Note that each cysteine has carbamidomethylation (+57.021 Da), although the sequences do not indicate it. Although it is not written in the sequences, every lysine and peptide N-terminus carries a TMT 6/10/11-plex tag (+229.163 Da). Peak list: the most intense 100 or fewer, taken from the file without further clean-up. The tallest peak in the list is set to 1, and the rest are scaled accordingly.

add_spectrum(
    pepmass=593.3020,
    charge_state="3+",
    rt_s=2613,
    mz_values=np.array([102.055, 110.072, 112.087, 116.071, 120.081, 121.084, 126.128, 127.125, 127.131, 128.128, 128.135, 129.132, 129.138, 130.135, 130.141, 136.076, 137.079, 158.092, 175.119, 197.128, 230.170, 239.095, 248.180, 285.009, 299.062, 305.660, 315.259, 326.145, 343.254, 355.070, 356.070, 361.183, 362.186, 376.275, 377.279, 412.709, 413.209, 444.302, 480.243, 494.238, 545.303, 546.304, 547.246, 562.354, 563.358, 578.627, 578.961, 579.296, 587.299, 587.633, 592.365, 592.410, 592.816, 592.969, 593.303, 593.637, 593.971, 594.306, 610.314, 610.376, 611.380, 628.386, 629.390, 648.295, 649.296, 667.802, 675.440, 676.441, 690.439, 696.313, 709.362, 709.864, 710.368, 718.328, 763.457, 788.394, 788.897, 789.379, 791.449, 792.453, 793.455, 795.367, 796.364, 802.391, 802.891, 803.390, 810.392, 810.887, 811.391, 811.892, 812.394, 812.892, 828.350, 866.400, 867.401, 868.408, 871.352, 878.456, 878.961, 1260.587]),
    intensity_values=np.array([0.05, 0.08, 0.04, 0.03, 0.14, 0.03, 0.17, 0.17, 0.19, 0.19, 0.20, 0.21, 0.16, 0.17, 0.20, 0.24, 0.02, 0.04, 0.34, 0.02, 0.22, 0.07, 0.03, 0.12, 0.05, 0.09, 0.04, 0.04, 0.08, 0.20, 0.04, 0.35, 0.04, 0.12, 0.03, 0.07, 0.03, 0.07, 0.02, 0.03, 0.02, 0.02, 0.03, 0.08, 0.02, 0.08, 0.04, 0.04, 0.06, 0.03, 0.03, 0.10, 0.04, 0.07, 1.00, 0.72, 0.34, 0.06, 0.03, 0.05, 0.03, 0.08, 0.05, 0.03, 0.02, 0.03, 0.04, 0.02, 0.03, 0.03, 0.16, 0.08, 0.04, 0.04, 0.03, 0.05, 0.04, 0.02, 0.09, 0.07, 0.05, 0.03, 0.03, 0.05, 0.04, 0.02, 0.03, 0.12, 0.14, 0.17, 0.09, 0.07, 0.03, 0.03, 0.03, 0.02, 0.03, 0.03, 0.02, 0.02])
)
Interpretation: unassigned
Precursor neutral mass: 1776.884 Da

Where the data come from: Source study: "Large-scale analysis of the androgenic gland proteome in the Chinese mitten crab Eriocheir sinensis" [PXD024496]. This sample is of Eriocheir sinensis origin. The sample: material: androgenic gland. The digestion used trypsin. Instrument: Q Exactive HF; fragmentation: HCD.